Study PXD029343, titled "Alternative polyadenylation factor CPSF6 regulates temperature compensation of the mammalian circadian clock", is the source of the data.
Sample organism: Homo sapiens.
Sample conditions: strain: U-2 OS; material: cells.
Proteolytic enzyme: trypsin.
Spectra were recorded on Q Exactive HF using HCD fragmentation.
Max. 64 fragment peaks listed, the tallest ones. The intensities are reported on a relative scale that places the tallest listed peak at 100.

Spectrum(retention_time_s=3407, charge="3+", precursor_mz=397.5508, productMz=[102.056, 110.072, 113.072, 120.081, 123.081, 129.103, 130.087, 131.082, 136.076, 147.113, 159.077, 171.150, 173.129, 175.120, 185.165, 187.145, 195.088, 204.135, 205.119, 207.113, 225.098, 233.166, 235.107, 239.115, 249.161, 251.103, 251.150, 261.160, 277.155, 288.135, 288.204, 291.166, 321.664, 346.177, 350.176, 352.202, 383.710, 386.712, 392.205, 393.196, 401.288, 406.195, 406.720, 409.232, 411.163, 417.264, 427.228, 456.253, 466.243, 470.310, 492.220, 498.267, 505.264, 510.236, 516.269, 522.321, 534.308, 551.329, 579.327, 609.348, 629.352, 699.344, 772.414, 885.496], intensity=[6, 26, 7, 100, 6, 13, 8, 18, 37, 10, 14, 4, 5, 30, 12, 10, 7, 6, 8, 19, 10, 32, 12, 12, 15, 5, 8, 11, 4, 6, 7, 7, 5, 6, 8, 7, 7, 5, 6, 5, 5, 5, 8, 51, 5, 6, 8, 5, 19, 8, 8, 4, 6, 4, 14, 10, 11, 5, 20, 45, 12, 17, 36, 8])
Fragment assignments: 175.120 is y1 +R; 409.232 is y3 +PH; 205.119 is y3++; 522.321 is y4 +L; 609.348 is y5 +S; 772.414 is y6 +Y; 386.712 is y6++; 885.496 is y7 +L; 159.077 is b2 +AS; 392.205 is y3-NH3; 288.135 is b3-H2O; 131.082 is a2; 207.113 is int(SF-CO); 233.166 is int(FL-CO); 235.107 is int(SF); 249.161 is int(LY-CO); 251.103 is int(YS); 261.160 is int(FL); 277.155 is int(LY); 110.072 is H immonium; 120.081 is F immonium; 136.076 is Y immonium
Matches:
* ASFLYSLPHR (confident)
Molecular formula: C56H83N15O14; Theoretical neutral mass: 1189.6244 Da; Intensity explained: 59%; Bond coverage: 7 of 9; Measured neutral mass: 1189.631 Da; Order not shown by the fragments: A1-S2, P8-H9